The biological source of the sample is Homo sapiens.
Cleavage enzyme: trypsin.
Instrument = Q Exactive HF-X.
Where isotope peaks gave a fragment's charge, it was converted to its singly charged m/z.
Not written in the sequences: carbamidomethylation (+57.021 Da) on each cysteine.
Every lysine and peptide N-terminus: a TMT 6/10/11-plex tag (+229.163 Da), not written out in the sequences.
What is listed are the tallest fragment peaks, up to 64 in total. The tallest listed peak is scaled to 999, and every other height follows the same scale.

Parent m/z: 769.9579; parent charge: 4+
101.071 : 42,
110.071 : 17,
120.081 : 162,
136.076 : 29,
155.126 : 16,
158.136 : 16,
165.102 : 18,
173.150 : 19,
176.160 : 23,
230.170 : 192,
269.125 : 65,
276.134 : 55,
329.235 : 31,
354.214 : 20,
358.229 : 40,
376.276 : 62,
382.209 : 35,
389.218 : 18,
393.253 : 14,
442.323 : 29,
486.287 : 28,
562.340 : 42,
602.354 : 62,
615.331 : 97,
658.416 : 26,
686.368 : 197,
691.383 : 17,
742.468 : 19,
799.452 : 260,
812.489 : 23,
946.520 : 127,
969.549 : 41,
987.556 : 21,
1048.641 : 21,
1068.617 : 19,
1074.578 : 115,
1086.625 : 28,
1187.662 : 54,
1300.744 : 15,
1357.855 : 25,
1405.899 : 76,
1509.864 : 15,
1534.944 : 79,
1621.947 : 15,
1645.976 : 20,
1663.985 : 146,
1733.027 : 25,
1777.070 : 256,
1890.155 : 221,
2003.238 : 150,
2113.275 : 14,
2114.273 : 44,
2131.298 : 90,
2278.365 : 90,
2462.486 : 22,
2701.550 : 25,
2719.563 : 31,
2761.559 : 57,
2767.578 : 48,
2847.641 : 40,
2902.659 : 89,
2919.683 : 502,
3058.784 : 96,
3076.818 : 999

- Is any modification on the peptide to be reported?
  None.

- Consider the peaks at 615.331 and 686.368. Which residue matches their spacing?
  Gap of 71.037 observed, consistent with residue mass 71.037 for alanine (A).

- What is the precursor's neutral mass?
  3075.802 Da, i.e. (m/z − 1.00728) × 4.

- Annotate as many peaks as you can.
  101.071 imm(Q), 120.081 imm(F), 230.170 cleaved tag, 276.134 internal-FQ, 358.229 b1+, 376.276 y1+, 389.218 internal-LFQ, 486.287 b2+, 562.340 y3+, 615.331 b3+, 686.368 b4+, 691.383 y4+, 799.452 b5+, 946.520 b6+, 1048.641 y5+, 1074.578 b7+, 1187.662 b8+, 1300.744 b9+, 1405.899 y6+, 1534.944 y7+, 1645.976 y8-H2O+, 1663.985 y8+, 1777.070 y9+, 1890.155 y10+, 2003.238 y11+, 2113.275 y12-H2O+, 2114.273 y12-NH3+, 2131.298 y12+, 2278.365 y13+, 2462.486 y15+, 2701.550 b17+, 3076.818 p+

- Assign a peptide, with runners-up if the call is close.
  QQEALFQLLIEEKKEGEK
Chance of being right: 99%

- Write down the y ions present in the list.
  y1, y3, y4, y5, y6, y7, y8, y9, y10, y11, y12, y13 and y15.

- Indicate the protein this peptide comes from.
  Inositol polyphosphate 1-phosphatase (INPP1, P49441), residues 24 to 41.